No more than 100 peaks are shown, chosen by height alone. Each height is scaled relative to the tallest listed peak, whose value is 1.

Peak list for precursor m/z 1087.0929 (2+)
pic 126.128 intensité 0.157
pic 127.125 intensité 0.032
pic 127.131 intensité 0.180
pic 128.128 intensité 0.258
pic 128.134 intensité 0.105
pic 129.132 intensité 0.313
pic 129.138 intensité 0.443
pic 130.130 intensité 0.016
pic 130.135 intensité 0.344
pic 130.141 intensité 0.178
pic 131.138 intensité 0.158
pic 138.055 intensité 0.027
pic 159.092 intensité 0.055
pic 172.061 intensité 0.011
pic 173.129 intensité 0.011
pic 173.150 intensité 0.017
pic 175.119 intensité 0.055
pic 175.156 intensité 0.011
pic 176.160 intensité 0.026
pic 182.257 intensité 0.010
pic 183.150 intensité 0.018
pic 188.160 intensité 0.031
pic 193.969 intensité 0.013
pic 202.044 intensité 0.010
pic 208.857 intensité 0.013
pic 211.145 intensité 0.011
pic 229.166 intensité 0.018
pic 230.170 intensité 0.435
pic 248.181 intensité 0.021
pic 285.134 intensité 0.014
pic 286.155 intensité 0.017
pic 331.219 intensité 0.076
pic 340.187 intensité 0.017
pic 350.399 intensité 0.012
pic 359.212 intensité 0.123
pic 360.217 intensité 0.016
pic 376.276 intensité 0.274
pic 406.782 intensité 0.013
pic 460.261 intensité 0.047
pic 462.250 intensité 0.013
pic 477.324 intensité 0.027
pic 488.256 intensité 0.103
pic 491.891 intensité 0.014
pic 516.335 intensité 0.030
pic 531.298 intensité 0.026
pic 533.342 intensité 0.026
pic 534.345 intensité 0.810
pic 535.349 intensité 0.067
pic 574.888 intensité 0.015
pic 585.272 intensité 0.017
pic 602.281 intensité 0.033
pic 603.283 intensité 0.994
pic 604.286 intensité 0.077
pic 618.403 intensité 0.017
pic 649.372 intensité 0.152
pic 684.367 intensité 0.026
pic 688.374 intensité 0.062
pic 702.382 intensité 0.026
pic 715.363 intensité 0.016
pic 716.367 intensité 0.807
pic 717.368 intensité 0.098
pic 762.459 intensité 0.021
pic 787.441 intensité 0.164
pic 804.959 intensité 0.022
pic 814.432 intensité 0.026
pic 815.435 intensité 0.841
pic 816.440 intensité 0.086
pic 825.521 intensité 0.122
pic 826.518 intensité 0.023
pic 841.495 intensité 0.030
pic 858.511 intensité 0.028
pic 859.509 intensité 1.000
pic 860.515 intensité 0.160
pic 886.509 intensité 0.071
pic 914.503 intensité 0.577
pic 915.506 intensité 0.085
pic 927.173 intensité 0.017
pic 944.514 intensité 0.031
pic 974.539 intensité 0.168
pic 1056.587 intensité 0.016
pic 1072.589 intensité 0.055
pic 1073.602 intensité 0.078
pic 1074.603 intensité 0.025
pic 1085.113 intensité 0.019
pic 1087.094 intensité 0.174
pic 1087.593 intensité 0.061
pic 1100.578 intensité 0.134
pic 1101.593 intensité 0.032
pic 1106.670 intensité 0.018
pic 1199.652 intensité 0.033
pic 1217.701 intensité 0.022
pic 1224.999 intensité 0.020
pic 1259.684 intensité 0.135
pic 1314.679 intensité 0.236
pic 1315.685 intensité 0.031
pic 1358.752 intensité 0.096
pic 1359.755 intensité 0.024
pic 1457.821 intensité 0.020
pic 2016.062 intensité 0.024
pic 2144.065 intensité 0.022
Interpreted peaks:
- 376.276: y1+
- 477.324: y2+
- 534.345: y3+
- 649.372: y4+
- 762.459: y5+
- 859.509: y6+
- 974.539: y7+
- 1073.602: y8+
- 1259.684: y9+
- 1358.752: y10+
- 1457.821: y11+
- 359.212: b1+
- 488.256: b2+
- 603.283: b3+
- 716.367: b4+
- 815.435: b5+
- 914.503: b6+
- 1100.578: b7+
- 1199.652: b8+
- 1314.679: b9+
- 516.335: y3-H2O+
- 841.495: y6-H2O+
- 1056.587: y8-NH3+
- 585.272: b3-H2O+
- 331.219: a1+
- 460.261: a2+
- 688.374: a4+
- 787.441: a5+
- 886.509: a6+
- 1072.589: a7+
- 1087.094: precursor++
- 183.150: int(PL-CO)
- 211.145: int(PL)
- 286.155: int(VW)
- 159.092: immonium W
- 230.170: cleaved tag
- 126.128: reporter
- 127.125: reporter
- 127.131: reporter
- 128.128: reporter
- 128.134: reporter
- 129.132: reporter
- 129.138: reporter
- 130.130: reporter
- 130.135: reporter
- 130.141: reporter
- 131.138: reporter
- 360.217: b1+ isotope
- 535.349: y3+ isotope
- 604.286: b3+ isotope
- 717.368: b4+ isotope
- 816.440: b5+ isotope
- 860.515: y6+ isotope
- 915.506: b6+ isotope
- 1074.603: y8+ isotope
- 1087.593: precursor++ isotope
- 1315.685: b9+ isotope
- 1359.755: y10+ isotope
Peptide call: [TMT6plex]-EEDLVVWVDPLDGTK[TMT6plex] [99%]
PTMs: a TMT 6/10/11-plex tag on the N-terminus and a TMT 6/10/11-plex tag on K15
Calculated mass: 2172.1720 Da
Precursor mass error: -0.3 ppm
Intensity explained: 92%
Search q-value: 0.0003
Source protein: 3'(2'),5'-bisphosphate nucleotidase 1 (BPNT1, O95861)
Species: Homo sapiens
Precursor neutral mass: 2172.171 Da

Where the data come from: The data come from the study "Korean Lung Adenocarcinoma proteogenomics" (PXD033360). Species sampled: Homo sapiens. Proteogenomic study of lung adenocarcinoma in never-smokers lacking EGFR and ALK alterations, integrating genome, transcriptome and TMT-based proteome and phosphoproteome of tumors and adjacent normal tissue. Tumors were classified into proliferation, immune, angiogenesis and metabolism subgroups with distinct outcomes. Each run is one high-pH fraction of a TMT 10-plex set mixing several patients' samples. Experimental condition: material: lung tissue; clinical group: never-smoker lung adenocarcinoma without EGFR or ALK alteration; extract: tryptic peptides, high-pH reversed-phase fraction, global proteome; fraction: 23. The proteins underwent trypsin digestion. Peptides were fragmented with HCD and the spectra were recorded on Q Exactive.